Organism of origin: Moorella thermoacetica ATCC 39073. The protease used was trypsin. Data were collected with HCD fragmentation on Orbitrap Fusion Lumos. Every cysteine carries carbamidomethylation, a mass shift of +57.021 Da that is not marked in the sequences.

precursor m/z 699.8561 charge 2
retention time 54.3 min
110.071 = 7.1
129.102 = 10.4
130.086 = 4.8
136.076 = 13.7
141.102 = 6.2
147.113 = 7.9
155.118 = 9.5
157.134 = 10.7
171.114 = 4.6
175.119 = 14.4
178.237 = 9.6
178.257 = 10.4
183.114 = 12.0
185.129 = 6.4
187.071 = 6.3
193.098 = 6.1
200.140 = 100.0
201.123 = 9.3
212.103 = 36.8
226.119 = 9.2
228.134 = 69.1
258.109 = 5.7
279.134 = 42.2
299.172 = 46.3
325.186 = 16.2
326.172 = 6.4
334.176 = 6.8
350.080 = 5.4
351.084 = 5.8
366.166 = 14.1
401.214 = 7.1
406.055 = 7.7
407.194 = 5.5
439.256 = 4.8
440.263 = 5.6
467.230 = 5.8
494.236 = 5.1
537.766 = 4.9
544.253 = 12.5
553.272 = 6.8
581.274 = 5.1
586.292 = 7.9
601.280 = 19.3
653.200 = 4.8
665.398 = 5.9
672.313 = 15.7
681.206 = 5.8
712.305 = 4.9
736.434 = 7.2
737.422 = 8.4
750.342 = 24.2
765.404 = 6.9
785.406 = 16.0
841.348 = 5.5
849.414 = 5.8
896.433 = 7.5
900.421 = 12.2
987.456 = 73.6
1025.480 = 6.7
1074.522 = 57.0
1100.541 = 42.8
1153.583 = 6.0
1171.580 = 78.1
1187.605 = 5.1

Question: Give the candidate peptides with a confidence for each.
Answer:
1) NIAISDLAGHMEK: 99%

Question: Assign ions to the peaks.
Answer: 147.11 y1 | 407.19 y3 | 544.25 y4 | 601.28 y5 | 672.31 y6 | 785.41 y7 | 900.42 y8 | 987.46 y9 | 494.24 y9++ | 1100.54 y10 | 1171.58 y11 | 586.29 y11++ | 228.13 b2 | 299.17 b3 | 129.10 y1-H2O | 130.09 y1-NH3 | 553.27 b11-H2O++ | 200.14 a2 | 157.13 int(IA-CO) | 183.11 int(IS-H2O) | 185.13 int(IA) | 201.12 int(IS) | 110.07 Imm-H

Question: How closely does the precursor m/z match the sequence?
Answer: Calculation gives m/z 699.8559, hence an error of +0.2 ppm.

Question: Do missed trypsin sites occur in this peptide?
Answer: It has none.

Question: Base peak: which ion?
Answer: The m/z 200.140 peak is a2, meaning the first 2 residues (NI), charge 1+, minus CO.

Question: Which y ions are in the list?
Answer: y1, y3, y4, y5, y6, y7, y8, y9, y10 and y11.